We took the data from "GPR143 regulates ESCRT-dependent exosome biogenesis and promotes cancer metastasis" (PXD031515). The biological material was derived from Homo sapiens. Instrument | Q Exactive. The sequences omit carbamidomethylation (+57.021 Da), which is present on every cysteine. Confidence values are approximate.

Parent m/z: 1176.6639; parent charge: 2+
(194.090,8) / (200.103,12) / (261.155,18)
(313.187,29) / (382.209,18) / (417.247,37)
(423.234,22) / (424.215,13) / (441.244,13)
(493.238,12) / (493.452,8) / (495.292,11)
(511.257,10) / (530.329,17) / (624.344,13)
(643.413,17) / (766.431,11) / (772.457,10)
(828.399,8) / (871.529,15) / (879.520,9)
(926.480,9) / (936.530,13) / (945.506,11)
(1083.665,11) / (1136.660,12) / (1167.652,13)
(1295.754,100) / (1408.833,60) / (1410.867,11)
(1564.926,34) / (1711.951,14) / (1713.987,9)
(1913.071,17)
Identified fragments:
200.103 b2
261.155 y2
313.187 b3
417.247 y4
423.234 b4-H2O
424.215 b4-NH3
441.244 b4
511.257 b5-NH3
530.329 y5
643.413 y6
772.457 y7
828.399 b8-NH3
871.529 y8
926.480 b9-H2O
1083.665 y10
1167.652 parent-H2O(2+)
1295.754 y12
1408.833 y13
1564.926 y15
1711.951 y16
Suggested sequence: QALQSLM[Oxidation]GVLPDLVVEILGVNK - 99%
Modifications: oxidation on M7
Precursor mass error: -0.1 ppm
Matched intensity: 74%
Bonds covered: 14 of 21